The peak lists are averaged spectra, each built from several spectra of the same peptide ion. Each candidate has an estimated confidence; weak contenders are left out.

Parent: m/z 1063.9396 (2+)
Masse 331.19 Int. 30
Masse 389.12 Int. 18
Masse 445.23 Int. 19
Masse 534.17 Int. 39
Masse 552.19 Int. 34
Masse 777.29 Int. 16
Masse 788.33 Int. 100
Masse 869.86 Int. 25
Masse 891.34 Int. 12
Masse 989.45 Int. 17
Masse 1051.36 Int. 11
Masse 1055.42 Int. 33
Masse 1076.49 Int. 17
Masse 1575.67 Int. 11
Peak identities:
m/z 331.19: y3
m/z 445.23: y4
m/z 989.45: y9
m/z 1076.49: y10
m/z 1575.67: y14
m/z 788.33: y14++
m/z 869.86: y15++
m/z 389.12: b4
m/z 552.19: b5
m/z 777.29: b7
m/z 891.34: b8
m/z 1051.36: b9
m/z 534.17: b5-H2O
m/z 1055.42: parent-NH3++
Proposed sequence: DDGTYPQNC(+57.02)SPDNAFNPSK, probable
Molecular formula: C88H127N25O35S
Explained intensity: 100%
Cleavages seen: 8 of 18
Residues whose order the peaks leave open: D1-T4, P6-Q7, P11-F15, P17-K19

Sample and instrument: The biological material was derived from Zea mays. Acquired with CID fragmentation.